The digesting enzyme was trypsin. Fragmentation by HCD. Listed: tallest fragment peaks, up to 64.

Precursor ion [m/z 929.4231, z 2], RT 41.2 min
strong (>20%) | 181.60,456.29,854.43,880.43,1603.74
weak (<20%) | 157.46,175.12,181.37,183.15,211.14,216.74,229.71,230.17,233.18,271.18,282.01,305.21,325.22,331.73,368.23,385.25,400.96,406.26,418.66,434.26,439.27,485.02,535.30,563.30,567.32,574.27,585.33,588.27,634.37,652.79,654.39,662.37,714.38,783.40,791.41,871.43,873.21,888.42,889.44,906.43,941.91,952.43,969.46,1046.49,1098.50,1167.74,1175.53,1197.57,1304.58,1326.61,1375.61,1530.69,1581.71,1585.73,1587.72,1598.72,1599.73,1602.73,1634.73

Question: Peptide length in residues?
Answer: 13 residues long.

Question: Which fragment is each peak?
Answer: y1 = 175.12; y3 = 385.25; y4 = 456.29; y5 = 585.33; y6 = 714.38; b1 = 434.26; b2 = 563.30; b3 = 662.37; b4 = 791.41; b5 = 906.43; y2-NH3 = 271.18; y3-NH3 = 368.23; y4-NH3 = 439.27; y5-H2O = 567.32; y7-H3PO4 = 783.40; y8-H3PO4 = 854.43; y9-H3PO4 = 969.46; y10-H3PO4 = 1098.50; y11-H3PO4 = 1197.57; y12-H3PO4 = 1326.61; b5-H2O = 888.42; b7-H3PO4 = 1046.49; b8-H3PO4 = 1175.53; b9-H3PO4 = 1304.58; b10-H3PO4 = 1375.61; a1 = 406.26; a2 = 535.30; a3 = 634.37; prec-H3PO4++ = 880.43; internal PL-CO = 183.15; internal PL = 211.14; whole tag = 305.21

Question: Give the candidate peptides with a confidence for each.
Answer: (tmtpro)-EEVEDAS(ph)EEAPLR (very high, 99%)

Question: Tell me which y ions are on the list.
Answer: y1, y3, y4, y5 and y6.

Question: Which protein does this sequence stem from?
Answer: Isoform 2 of Sarcalumenin (Srl, Q7TQ48-1), residues 458 to 470.